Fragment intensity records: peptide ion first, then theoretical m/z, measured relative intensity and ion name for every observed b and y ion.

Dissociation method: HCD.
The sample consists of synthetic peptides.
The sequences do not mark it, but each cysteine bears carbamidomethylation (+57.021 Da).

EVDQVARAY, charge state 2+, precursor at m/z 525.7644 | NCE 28
	182.081 16 y1
	229.118 15 b2
	253.118 9 y2
	344.145 2 b3
	354.195 2 y6^2
	409.219 23 y3
	411.709 3 y7^2
	472.204 6 b4
	480.257 100 y4
	571.272 3 b5
	579.325 59 y5
	707.383 23 y6
	798.410 4 b7
	822.410 74 y7
	869.448 3 b8
	921.479 2 y8

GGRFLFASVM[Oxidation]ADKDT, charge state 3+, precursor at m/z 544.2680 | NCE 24
	120.066 26 y1
	235.092 13 y2
	266.156 2 b5^2
	271.151 2 b3
	339.690 9 b6^2
	348.647 40 y6^2
	363.187 11 y3
	375.208 15 b7^2
	398.181 41 y7^2
	418.220 3 b4
	418.724 25 b8^2
	441.697 18 y8^2
	477.216 5 y9^2
	478.214 21 y4
	531.304 14 b5
	541.776 15 b10^2
	549.251 59 y5
	550.750 2 y10^2
	634.808 1 b12^2
	678.372 18 b6
	696.287 100 y6
	698.856 1 b13^2
	749.409 34 b7
	756.369 34 b14^2
	795.355 12 y7
	836.441 39 b8
	882.387 12 y8
	935.510 14 b9
	953.424 4 y9
	1268.609 2 b12

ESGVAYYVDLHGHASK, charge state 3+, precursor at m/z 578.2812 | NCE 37
	147.113 38 y1
	217.082 17 b2
	234.145 39 y2
	274.103 20 b3
	305.182 40 y3
	318.664 21 y6^2
	375.206 14 y7^2
	432.720 26 y8^2
	442.241 24 y4
	482.254 38 y9^2
	499.262 97 y5
	563.786 63 y10^2
	636.321 87 y6
	645.317 23 y11^2
	680.836 21 y12^2
	730.370 17 y13^2
	749.405 57 y7
	864.432 100 y8
	963.501 81 y9
	1126.564 55 y10

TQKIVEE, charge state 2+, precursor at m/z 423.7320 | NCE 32
	148.060 100 y1
	230.114 65 b2
	277.103 16 y2
	358.208 29 b3
	376.171 9 y3
	471.293 61 b4
	489.255 4 y4
	570.361 28 b5
	617.350 55 y5
	699.404 11 b6
	745.409 6 y6

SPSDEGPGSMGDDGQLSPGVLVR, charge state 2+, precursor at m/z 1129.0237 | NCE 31
	175.119 25 y1
	185.092 13 b2
	272.124 4 b3
	274.187 9 y2
	387.151 15 b4
	387.271 27 y3
	516.194 18 b5
	543.361 4 y5
	573.215 13 b6
	640.414 100 y6
	727.289 4 b8
	727.446 59 y7
	814.321 7 b9
	840.530 23 y8
	842.920 26 y17^2
	871.431 17 y18^2
	945.362 6 b10
	1025.610 39 y10
	1085.508 9 y22^2
	1117.410 5 b12
	1140.637 24 y11
	1255.664 11 y12
	1312.686 55 y13
	1443.726 25 y14
	1530.758 15 y15
	1587.780 7 y16
	1617.633 3 b17
	1684.832 24 y17
	1741.854 15 y18

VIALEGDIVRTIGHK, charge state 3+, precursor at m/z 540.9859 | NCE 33
	147.113 9 y1
	213.160 33 b2
	284.172 4 y2
	284.197 9 b3
	341.193 7 y3
	454.277 2 y4
	462.293 5 y8^2
	519.806 1 y9^2
	548.317 16 y10^2
	555.325 1 y5
	612.838 27 y11^2
	669.393 27 b13^2
	704.899 100 y13^2
	711.426 5 y6
	761.441 9 y14^2
	810.494 6 y7
	923.578 4 y8
	1038.605 2 y9
	1095.627 8 y10
	1224.670 6 y11

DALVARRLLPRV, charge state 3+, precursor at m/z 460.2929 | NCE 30
	118.086 25 y1
	187.071 100 b2
	300.155 50 b3
	371.240 50 y3
	377.258 25 y6^2
	391.735 75 b7^2
	490.827 50 y8^2
	504.819 25 b9^2
	540.362 50 y9^2
	596.904 50 y10^2
	597.408 75 y5

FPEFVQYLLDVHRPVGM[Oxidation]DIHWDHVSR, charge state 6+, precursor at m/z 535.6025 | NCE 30
	175.119 14 y1
	245.128 20 b2
	249.643 13 y4^2
	262.151 12 y2
	307.156 2 y5^2
	312.819 3 y7^3
	350.514 8 y8^3
	361.219 13 y3
	374.171 60 b3
	400.196 16 y6^2
	468.725 39 y7^2
	498.278 44 y4
	521.239 49 b4
	522.249 21 y13^3
	525.267 74 y8^2
	574.283 11 y14^3
	613.305 39 y5
	619.969 48 y15^3
	620.308 91 b5
	652.992 47 y16^3
	682.349 3 b17^3
	684.809 3 y11^2
	691.334 100 y17^3
	729.029 69 y18^3
	748.366 46 b6
	766.724 14 y19^3
	782.870 11 y13^2
	799.385 50 y6
	911.430 18 b7
	936.443 13 y7